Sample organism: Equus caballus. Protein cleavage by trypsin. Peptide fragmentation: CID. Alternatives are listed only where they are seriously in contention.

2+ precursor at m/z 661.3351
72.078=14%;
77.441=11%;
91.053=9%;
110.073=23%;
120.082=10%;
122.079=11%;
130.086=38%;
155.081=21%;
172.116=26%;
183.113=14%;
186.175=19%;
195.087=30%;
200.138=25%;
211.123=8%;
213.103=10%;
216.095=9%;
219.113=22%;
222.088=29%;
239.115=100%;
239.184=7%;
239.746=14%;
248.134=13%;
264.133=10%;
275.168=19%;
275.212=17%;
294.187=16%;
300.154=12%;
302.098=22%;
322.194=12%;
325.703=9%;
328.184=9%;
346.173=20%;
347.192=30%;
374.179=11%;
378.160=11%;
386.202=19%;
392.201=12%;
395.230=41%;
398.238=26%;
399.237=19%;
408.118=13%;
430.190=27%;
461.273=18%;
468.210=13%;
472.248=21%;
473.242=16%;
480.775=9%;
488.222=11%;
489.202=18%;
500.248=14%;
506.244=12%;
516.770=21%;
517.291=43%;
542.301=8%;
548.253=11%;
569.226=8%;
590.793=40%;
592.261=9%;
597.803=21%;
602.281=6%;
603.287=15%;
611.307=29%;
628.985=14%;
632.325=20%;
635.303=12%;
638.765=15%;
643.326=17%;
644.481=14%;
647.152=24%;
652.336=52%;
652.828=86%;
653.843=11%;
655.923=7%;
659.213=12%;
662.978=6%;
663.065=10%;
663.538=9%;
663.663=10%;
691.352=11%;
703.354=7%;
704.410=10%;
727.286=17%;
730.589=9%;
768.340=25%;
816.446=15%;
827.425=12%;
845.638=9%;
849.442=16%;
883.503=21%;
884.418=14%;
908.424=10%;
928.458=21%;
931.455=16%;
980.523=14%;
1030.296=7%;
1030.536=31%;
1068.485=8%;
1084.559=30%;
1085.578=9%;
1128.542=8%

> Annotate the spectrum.
275.168 y(2) +QK, 517.291 y(4) +LE, 632.325 y(5) +D, 703.354 y(6) +A, 816.446 y(7) +L, 931.455 y(8) +D, 1030.536 y(9) +V, 130.086 y(1)-NH3, 386.202 y(3)-H2O, 488.222 b(4)-H2O, 489.202 b(4)-NH3, 602.281 b(5)-NH3, 264.133 a(2), 652.336 precursor-H2O++, 652.828 precursor-NH3++, 300.154 internal-DLA, 328.184 internal-VDL, 378.160 internal-YVD, 72.078 imm(V)

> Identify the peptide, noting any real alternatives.
QYVDLADLEQK
Reliability: confident, 99%
Other possibilities: -

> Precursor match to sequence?
The error is -0.4 ppm, given a calculated m/z of 661.3353.

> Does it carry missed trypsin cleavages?
It has none.

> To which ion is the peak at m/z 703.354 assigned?
The peak at m/z 703.354 is y(6): the last 6 residues (ADLEQK), charge 1+.

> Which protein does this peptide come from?
Ropporin-1-like protein (ROPN1L, F6ZXW0), residues 117 to 127.